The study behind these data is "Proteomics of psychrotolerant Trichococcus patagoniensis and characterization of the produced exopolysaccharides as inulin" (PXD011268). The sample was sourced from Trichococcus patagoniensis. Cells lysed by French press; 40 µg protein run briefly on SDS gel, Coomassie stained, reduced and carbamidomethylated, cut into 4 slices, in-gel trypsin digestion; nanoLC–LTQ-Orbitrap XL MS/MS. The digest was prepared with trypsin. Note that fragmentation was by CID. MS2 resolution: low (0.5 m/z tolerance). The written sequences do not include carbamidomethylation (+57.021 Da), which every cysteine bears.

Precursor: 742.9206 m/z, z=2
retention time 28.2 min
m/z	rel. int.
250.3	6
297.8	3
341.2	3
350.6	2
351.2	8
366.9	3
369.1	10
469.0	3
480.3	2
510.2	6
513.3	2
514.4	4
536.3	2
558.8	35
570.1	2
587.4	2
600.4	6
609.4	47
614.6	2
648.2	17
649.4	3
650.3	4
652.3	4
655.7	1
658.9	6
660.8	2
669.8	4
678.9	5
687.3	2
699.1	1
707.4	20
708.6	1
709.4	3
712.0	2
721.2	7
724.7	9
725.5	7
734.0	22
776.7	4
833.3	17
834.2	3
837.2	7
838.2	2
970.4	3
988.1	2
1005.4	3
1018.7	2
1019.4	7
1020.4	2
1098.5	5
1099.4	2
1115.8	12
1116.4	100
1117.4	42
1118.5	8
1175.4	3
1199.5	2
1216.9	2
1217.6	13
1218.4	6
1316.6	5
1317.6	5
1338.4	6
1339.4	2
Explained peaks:
mz,ion
366.9,y3+ +GYK
648.2,y6+ +PAL
833.3,y8+ +GK
1019.4,y9+ +W
510.2,y9++
1116.4,y10+ +P
558.8,y10++
1217.6,y11+ +T
609.4,y11++
1316.6,y12+ +V
658.9,y12++
707.4,y13++ +P
369.1,b4+
652.3,b6+ +PW
837.2,b8+ +GK
1005.4,b10+ +PA
1118.5,b11+ +L
1175.4,b12+ +G
1098.5,y10-H2O+
1199.5,y11-H2O+
734.0,precursor-H2O++
649.4,y6+ iso1
834.2,y8+ iso1
838.2,b8+ iso1
1020.4,y9+ iso1
1117.4,y10+ iso1
1218.4,y11+ iso1
Top hit: APVTPWGKPALGYK 0.99
Mods: none; Chemical formula: C72H109N17O17; Theoretical neutral mass: 1483.8187 Da; Error: +5.3 ppm; Bond coverage: 10 of 13; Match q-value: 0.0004; Protein match: Large ribosomal subunit protein uL2 (rplB, A0A2T5IPC1); Organism: Trichococcus patagoniensis; Order taken from the database: G7-K8, P9-A10, Y13-K14